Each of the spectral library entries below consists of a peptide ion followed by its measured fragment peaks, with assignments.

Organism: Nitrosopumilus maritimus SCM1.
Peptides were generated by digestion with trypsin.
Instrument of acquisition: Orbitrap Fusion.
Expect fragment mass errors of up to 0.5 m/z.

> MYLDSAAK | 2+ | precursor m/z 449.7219
(99.3,4);
(101.1,6);
(104.2,46);
(105.1,3);
(110.1,4);
(120.2,8);
(129.2,21) (y1-H2O);
(130.1,10);
(136.1,31) (imm. Y);
(137.2,3);
(143.2,24);
(144.1,4);
(147.1,17) (y1);
(148.1,4);
(159.1,3);
(169.2,8);
(171.2,5);
(175.2,6);
(187.2,62);
(188.2,6);
(197.2,5);
(199.3,19);
(200.2,5);
(201.1,3);
(215.2,12);
(218.2,16) (y2);
(219.2,3);
(221.2,3);
(222.2,28);
(223.2,5);
(227.2,7);
(229.2,3);
(230.2,4);
(248.2,6);
(249.2,12);
(256.1,5);
(258.2,4);
(267.2,100) (a2);
(268.2,16);
(274.1,4);
(275.2,2);
(276.2,5);
(277.2,4);
(289.3,7) (y3);
(295.2,12) (b2);
(298.2,3);
(316.2,5);
(318.2,5);
(327.2,3);
(336.7,16);
(337.2,6);
(340.2,2);
(341.2,3);
(343.2,3);
(345.2,9);
(369.2,7);
(376.3,24) (y4);
(377.2,5) (y4 M+1);
(387.2,6);
(392.2,3);
(397.3,4);
(419.2,3);
(425.8,3);
(430.2,3);
(434.3,5);
(440.3,3);
(441.3,3);
(458.3,4);
(474.3,3) (y5-NH3);
(476.3,10);
(477.2,3);
(491.3,22) (y5);
(492.3,5) (y5 M+1);
(521.3,20);
(522.3,7);
(526.3,4);
(544.3,2);
(575.3,6);
(576.3,3);
(586.4,3) (y6-H2O);
(587.3,2);
(587.9,11);
(588.4,7);
(604.4,70) (y6);
(605.4,23) (y6 M+1);
(633.5,7);
(635.4,4);
(636.4,2);
(639.4,3);
(666.3,3);
(672.4,27);
(673.3,8);
(684.4,53);
(685.3,20);
(701.4,4);
(767.4,47) (y7);
(768.4,23) (y7 M+1);
(813.4,3);
(814.4,7);
(899.5,4)
How sure: near certain, 99%

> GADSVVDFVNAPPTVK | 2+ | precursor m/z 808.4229
(129.1,8) (b2);
(130.1,3);
(147.1,6) (y1);
(159.1,4);
(183.2,3);
(187.1,6);
(203.1,3);
(209.1,6);
(240.2,4);
(244.1,6) (b3);
(246.2,4) (y2);
(257.2,4);
(268.1,3);
(284.1,5);
(286.2,4);
(296.3,3);
(297.2,4);
(298.2,5);
(313.2,20) (b4-H2O);
(314.2,4);
(325.1,3);
(331.2,14) (b4);
(333.2,3);
(341.2,4);
(343.2,6);
(353.2,5);
(355.3,3);
(362.2,4);
(367.2,9);
(384.2,17);
(385.3,8);
(395.2,19);
(396.2,5);
(401.3,4);
(402.2,13) (a5);
(403.3,3);
(412.2,22) (b5-H2O);
(413.3,12);
(430.2,16) (b5);
(431.2,5) (b5 M+1);
(444.3,9) (y4);
(466.3,4);
(509.4,3);
(511.2,6) (b6-H2O);
(523.3,8) (y5-H2O);
(524.3,3);
(529.3,6) (b6);
(530.3,4);
(541.4,100) (y5);
(542.4,30) (y5 M+1);
(543.3,3);
(547.3,4);
(580.4,3);
(598.4,3);
(600.4,15);
(601.4,3);
(612.4,18) (y6);
(613.4,8) (y6 M+1);
(644.3,3) (b7);
(646.3,4);
(647.4,3);
(674.3,3);
(692.4,3);
(709.4,6) (y7-NH3);
(726.5,29) (y7);
(727.4,12) (y7 M+1);
(728.4,5);
(773.4,5) (b8-H2O);
(791.5,6) (b8);
(800.0,10);
(800.5,11);
(825.5,22) (y8);
(826.5,10) (y8 M+1);
(827.5,3);
(890.4,3) (b9);
(960.5,7);
(972.6,19) (y9);
(973.3,3);
(973.6,13);
(974.6,3);
(1040.7,3);
(1045.6,3);
(1058.6,4) (b11-NH3);
(1070.6,4) (y10-NH3);
(1073.6,4);
(1075.6,6) (b11);
(1076.5,3) (b11 M+1);
(1087.6,48) (y10);
(1088.6,37) (y10 M+1);
(1089.6,8);
(1121.5,3);
(1160.6,3);
(1169.7,4) (y11-NH3);
(1186.7,60) (y11);
(1187.7,60);
(1188.7,16);
(1247.7,5);
(1285.8,5) (y12);
(1286.8,4) (y12 M+1);
(1360.8,3)
How sure: near certain, 99%

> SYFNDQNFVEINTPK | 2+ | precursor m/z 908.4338
(136.2,7) (imm. Y);
(147.2,14) (y1);
(168.1,7);
(186.0,7);
(217.1,8);
(223.2,84) (a2);
(226.1,8) (y2-H2O);
(227.1,10) (y2-NH3);
(230.1,8);
(244.2,79) (y2);
(245.1,10);
(251.1,69) (b2);
(259.1,10);
(262.1,28);
(283.1,7);
(311.2,7);
(345.2,47) (y3);
(353.2,8);
(358.2,13);
(360.1,10);
(377.1,34);
(380.2,8) (b3-H2O);
(398.2,19) (b3);
(425.3,7);
(441.3,13) (y4-H2O);
(459.3,46) (y4);
(460.3,8) (y4 M+1);
(467.2,9);
(488.2,8);
(490.3,8);
(495.3,6) (b4-NH3);
(505.3,9);
(512.3,9) (b4);
(547.3,9);
(557.3,7);
(568.2,6);
(572.3,57) (y5);
(573.3,9) (y5 M+1);
(585.3,8);
(591.3,7);
(602.3,13);
(609.2,7) (b5-H2O);
(619.3,14);
(627.3,12) (b5);
(654.4,7);
(655.3,9);
(683.4,8) (y6-H2O);
(684.4,10) (y6-NH3);
(701.4,100) (y6);
(702.4,20) (y6 M+1);
(704.4,7);
(721.2,11);
(732.3,7);
(738.3,11) (b6-NH3);
(749.2,7);
(755.4,8) (b6);
(766.3,11);
(778.4,8);
(783.4,12) (y13^2 or y7-NH3);
(800.5,90) (y7);
(801.4,21) (y7 M+1);
(810.4,7);
(818.4,11);
(822.0,7);
(835.4,11);
(852.4,10) (b7-NH3);
(856.4,7);
(869.3,8) (b7);
(917.4,8);
(929.5,8);
(938.7,6);
(943.5,9);
(947.6,82) (y8);
(948.6,21) (y8 M+1);
(969.5,8);
(982.4,7);
(998.5,9) (b8-H2O);
(999.4,14) (b8-NH3);
(1016.5,12) (b8);
(1044.5,13);
(1061.6,93) (y9);
(1062.1,8);
(1062.6,28);
(1172.7,31);
(1173.7,7);
(1175.6,6);
(1189.7,41) (y10);
(1190.7,22) (y10 M+1);
(1287.6,7) (y11-NH3);
(1304.7,62) (y11);
(1305.3,12);
(1305.7,31);
(1357.7,6) (b11);
(1401.7,13) (y12-NH3);
(1418.7,56) (y12);
(1419.7,31) (y12 M+1);
(1429.6,7);
(1548.8,10) (y13-NH3);
(1565.8,19) (y13);
(1566.7,8) (y13 M+1)
How sure: near certain, 99%